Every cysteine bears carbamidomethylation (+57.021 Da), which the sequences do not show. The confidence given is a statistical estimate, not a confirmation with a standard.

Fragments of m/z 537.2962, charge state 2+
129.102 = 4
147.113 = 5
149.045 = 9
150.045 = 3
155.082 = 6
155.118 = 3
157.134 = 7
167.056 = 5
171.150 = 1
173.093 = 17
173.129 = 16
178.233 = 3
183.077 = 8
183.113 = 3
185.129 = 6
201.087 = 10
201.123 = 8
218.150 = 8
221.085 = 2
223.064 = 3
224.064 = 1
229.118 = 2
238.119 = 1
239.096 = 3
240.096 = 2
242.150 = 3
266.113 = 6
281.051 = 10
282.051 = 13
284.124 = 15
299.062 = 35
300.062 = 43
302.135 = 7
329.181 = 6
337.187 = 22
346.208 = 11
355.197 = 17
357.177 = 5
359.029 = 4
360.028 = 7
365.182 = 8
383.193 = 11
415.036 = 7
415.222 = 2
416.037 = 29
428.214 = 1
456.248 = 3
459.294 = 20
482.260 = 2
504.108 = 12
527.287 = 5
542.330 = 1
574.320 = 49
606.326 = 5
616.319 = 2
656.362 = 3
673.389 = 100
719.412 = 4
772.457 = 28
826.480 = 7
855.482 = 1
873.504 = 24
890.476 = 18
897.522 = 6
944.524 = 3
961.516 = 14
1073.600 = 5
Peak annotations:
129.10,y1-H2O
147.11,y1
173.09,a2
183.08,b2-H2O
201.09,b2
201.12,y2-NH3
218.15,y2
229.12,DI internal
242.15,IQ internal
284.12,b3-H2O
302.14,b3
329.18,y3-NH3
346.21,y3
357.18,DIQ internal
383.19,b4-H2O
415.22,TVVD internal
428.21,DIQA internal
456.25,VDIQ internal
459.29,y4
482.26,b5-H2O
574.32,y5
656.36,y6-NH3
673.39,y6
772.46,y7
873.50,y8
First choice: EATVVDIQAK
Confidence: almost certain, 99%
Next best: none
Mods: none
Precursor error: +1.3 ppm
Explained intensity: 50%
Bonds covered: 8 of 9
Species: Trichoplusia ni
Precursor neutral mass: 1072.578 Da

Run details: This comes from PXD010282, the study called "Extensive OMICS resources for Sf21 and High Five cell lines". Species in the dataset: Spodoptera frugiperda and Trichoplusia ni. Sample conditions: strain: High Five; material: cells; extract: tryptic peptides, high pH reversed-phase prefractionated; method: MaxQuant Andromeda peak list, HCD FTMS. Protease for the digest: trypsin. Fragments with a clear isotope pattern were recalculated as singly charged ions.